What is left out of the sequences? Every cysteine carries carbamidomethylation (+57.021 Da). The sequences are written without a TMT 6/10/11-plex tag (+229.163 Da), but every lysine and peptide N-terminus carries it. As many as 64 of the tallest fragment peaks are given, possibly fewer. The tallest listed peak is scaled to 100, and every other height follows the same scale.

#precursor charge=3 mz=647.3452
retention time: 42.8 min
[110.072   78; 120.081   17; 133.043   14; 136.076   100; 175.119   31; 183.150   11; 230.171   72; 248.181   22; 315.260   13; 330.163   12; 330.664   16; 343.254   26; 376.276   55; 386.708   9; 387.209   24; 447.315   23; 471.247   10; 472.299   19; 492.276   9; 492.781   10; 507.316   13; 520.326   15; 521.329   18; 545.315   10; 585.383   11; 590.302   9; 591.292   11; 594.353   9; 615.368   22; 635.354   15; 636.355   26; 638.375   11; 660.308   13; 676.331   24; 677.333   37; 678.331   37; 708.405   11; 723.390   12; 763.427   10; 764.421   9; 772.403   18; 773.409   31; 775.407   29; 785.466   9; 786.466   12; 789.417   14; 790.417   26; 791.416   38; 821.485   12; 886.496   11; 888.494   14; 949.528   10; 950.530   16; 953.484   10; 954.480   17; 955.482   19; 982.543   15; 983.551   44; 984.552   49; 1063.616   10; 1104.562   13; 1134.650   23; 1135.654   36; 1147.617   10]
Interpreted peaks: 376.276 (y1), 447.315 (y2), 594.353 (y3), 723.390 (y4), 615.368 (b4), 775.407 (b5), 888.494 (b6), 1104.562 (b8), 1147.617 (y8-H2O), 133.043 (immonium C(cam)), 230.171 (whole tag)
Best hit: VSAQCLSEIEM[Oxidation]AK
Probability correct: 90%
Modified residues: oxidation on M11
Calculated monoisotopic mass: 1939.0160 Da
Explained intensity: 20%
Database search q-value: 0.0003
Measured neutral mass: 1939.014 Da
Order taken from the database: V1-Q4, S7-E8

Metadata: Derived from Rattus norvegicus. Conditions of this sample: material: adenohypophysis; multiplexed conditions: negative control and GnRH (gonadorelin) treated. Proteolysis: trypsin. MS instrument: Q Exactive HF | fragmentation: HCD.